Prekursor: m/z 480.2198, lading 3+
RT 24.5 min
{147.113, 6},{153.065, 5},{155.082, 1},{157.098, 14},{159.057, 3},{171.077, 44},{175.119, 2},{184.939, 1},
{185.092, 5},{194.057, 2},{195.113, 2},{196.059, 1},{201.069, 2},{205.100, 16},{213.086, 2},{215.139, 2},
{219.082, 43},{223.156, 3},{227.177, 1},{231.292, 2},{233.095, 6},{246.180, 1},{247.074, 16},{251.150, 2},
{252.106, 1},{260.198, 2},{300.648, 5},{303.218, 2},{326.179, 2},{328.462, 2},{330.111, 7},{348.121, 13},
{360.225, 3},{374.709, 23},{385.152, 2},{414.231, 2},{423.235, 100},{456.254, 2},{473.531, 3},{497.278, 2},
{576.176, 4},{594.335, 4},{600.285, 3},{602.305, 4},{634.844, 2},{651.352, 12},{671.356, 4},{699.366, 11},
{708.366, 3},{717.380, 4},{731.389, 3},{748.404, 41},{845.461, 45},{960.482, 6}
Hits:
* DMTMDPPGPHNVK: 99%
Molecular formula: C60H95N17O20S2; Cleavages seen: 11 of 12; Observed mass: 1437.638 Da
Marked peaks: 147.113 [y1], 155.082 [PG internal], 185.092 [DP-CO internal], 195.113 [PP internal], 205.100 [MT-CO internal], 213.086 [DP internal], 219.082 [a2], 233.095 [MT internal], 246.180 [y2], 247.074 [b2], 252.106 [HN internal], 326.179 [y6++], 330.111 [b3-H2O], 348.121 [b3], 360.225 [y3], 374.709 [y7++], 423.235 [y8++], 497.278 [y4], 576.176 [b5-H2O], 594.335 [y5], 600.285 [PPGPHN internal], 602.305 [PGPHNV internal], 651.352 [y6], 731.389 [y7-NH3], 748.404 [y7], 845.461 [y8], 960.482 [y9]

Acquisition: Species: Arabidopsis thaliana. The protease here was trypsin. Acquired on Q Exactive.